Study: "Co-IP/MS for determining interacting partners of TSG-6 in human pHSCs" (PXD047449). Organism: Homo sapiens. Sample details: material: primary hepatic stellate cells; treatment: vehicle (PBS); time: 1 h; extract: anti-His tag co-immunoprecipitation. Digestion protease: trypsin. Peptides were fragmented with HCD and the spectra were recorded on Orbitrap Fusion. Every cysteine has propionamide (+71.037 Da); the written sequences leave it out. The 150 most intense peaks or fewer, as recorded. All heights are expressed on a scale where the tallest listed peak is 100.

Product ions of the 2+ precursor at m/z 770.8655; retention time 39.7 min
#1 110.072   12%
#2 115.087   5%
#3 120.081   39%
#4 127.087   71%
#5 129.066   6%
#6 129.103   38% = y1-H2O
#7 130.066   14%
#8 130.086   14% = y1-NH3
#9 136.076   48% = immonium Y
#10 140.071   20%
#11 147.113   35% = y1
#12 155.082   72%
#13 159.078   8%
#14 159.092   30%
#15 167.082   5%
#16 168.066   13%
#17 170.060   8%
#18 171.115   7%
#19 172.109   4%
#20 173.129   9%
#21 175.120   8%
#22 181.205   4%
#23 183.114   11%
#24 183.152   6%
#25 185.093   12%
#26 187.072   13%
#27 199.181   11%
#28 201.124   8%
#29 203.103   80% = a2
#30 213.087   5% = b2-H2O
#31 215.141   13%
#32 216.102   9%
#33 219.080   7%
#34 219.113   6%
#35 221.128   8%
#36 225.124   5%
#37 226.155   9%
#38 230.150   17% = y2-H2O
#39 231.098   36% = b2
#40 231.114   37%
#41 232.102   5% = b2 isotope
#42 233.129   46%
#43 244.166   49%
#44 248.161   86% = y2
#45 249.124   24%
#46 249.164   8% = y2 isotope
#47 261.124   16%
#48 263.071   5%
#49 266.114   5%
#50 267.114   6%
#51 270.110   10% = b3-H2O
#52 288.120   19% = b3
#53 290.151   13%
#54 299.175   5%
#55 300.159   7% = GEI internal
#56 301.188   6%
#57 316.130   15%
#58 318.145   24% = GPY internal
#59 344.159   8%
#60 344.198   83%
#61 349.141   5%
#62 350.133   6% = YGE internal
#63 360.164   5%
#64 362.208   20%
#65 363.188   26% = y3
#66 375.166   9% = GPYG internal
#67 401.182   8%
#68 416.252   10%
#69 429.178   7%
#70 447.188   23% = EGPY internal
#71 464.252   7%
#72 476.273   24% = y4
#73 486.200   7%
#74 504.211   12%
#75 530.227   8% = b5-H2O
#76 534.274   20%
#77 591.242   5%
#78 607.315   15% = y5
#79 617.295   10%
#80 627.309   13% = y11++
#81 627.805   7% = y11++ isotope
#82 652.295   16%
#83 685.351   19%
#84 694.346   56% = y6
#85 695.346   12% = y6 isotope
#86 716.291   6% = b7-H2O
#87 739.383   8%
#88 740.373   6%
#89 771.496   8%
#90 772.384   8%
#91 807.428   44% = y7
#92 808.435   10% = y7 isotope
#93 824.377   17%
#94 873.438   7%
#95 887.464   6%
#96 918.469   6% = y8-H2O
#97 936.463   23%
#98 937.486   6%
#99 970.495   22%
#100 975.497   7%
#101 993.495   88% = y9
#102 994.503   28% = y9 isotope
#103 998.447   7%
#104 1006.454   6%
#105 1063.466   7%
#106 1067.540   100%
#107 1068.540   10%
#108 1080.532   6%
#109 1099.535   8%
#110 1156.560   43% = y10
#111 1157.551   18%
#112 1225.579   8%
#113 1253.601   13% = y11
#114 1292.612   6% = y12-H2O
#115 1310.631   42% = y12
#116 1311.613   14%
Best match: TEGPYGEISMLDTK
Est. probability: 99%
Elemental formula: C66H105N15O25S | Mass error: +2.4 ppm | Intensity explained: 43% | Bond coverage: 11 of 13 | Species: Homo sapiens | Residues whose order the peaks leave open: T1-E2, G6-E7